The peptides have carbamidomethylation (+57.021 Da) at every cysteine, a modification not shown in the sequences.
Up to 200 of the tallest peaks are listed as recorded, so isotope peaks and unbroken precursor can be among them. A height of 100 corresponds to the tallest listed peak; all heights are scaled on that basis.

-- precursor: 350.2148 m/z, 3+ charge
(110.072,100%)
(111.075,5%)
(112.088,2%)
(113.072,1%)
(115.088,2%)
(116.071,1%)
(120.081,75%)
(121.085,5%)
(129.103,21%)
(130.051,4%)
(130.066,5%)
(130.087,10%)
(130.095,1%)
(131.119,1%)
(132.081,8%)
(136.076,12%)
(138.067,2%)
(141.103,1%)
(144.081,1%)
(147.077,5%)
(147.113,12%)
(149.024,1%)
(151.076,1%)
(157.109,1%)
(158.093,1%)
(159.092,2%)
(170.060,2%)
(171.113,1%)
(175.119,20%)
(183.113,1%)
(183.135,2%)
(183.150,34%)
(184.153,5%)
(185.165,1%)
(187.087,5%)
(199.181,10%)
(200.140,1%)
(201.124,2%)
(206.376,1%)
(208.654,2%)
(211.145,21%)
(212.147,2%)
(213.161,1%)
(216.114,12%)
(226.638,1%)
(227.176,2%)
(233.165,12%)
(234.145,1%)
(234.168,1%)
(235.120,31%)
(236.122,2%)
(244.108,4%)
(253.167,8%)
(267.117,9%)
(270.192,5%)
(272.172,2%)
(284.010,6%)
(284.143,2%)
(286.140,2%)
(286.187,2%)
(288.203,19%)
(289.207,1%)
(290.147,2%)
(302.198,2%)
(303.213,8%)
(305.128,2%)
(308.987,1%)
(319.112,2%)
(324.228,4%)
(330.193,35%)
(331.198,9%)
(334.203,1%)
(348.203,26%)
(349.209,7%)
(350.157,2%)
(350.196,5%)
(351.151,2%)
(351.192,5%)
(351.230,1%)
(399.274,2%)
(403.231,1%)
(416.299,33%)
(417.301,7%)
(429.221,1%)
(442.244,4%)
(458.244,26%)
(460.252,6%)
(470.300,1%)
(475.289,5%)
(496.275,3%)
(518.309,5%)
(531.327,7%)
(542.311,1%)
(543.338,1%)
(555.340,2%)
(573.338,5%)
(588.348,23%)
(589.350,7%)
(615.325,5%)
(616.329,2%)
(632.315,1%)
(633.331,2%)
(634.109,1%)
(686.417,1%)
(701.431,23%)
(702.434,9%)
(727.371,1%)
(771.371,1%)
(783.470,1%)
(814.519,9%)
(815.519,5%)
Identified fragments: 147.113 -> y(1) +K; 303.213 -> y(2) +R; 416.299 -> y(3) +L; 208.654 -> y(3)^2; 531.327 -> y(4) +D; 588.348 -> y(5) +G; 701.431 -> y(6) +L; 814.519 -> y(7) +L; 235.120 -> b(2) +HP; 348.203 -> b(3) +L; 518.309 -> b(5) +LG; 633.331 -> b(6) +D; 129.103 -> y(1)-H2O; 130.087 -> y(1)-NH3; 286.187 -> y(2)-NH3; 399.274 -> y(3)-NH3; 200.140 -> y(3)-NH3^2; 330.193 -> b(3)-H2O; 615.325 -> b(6)-H2O; 171.113 -> internal LG; 183.150 -> internal PL-CO; 199.181 -> internal LL-CO; 211.145 -> internal PL; 227.176 -> internal LL; 270.192 -> internal LR; 286.140 -> internal LGD; 324.228 -> internal PLL; 442.244 -> internal GDLR; 496.275 -> internal PLLGD; 110.072 -> Imm-H; 112.088 -> Imm-R-NH3; 111.075 -> Imm-H iso1; 184.153 -> internal PL-CO iso1; 212.147 -> internal PL iso1; 236.122 -> b(2) iso1; 331.198 -> b(3)-H2O iso1; 349.209 -> b(3) iso1; 417.301 -> y(3) iso1; 589.350 -> y(5) iso1; 616.329 -> b(6)-H2O iso1; 702.434 -> y(6) iso1; 815.519 -> y(7) iso1
Proposed peptide: HPLLGDLRK (very high)
Modified residues: none
Chemical formula: C47H81N15O12
Monoisotopic mass: 1047.6189 Da
Explained intensity: 61%
Protein match: Melanoma-associated antigen D1 (MAGED1, Q9Y5V3)
Residues: 597-605
Organism: Homo sapiens
Residues the ladder does not order: H1-P2

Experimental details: The sample derives from Homo sapiens. The sample: strain: HEK293T; material: cells; method: Q Exactive, data-dependent MS/MS. For digestion, trypsin was used. The fragments were produced by HCD.